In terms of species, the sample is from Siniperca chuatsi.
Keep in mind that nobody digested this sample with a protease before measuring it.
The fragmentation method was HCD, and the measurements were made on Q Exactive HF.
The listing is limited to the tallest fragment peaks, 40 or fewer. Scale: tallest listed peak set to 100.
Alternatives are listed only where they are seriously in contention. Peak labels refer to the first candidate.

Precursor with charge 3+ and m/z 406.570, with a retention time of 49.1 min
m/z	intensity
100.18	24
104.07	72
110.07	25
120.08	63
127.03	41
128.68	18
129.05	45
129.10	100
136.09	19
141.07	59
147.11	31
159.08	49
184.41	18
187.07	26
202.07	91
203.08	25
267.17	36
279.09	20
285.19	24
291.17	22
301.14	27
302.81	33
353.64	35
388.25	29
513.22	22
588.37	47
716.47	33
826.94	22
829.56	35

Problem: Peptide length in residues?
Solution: 12 amino acid residues.

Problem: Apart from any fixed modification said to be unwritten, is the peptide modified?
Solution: None.

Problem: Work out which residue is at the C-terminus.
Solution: K, that is, lysine.

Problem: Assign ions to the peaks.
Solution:
147.11 → y1
291.17 → y3
588.37 → y6
716.47 → y7
829.56 → y8
187.07 → b2
129.10 → y1-H2O
159.08 → a2

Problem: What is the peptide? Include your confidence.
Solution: ADAMLKALLGSK
Confidence in the match: 99%
Alternative assignments: -

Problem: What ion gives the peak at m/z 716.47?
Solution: m/z 716.47 is due to y7, that is, the last 7 residues (KALLGSK), charge 1+.

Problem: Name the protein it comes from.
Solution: Troponin I (B9VJM2), residues 114 to 125.

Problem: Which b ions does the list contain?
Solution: b2.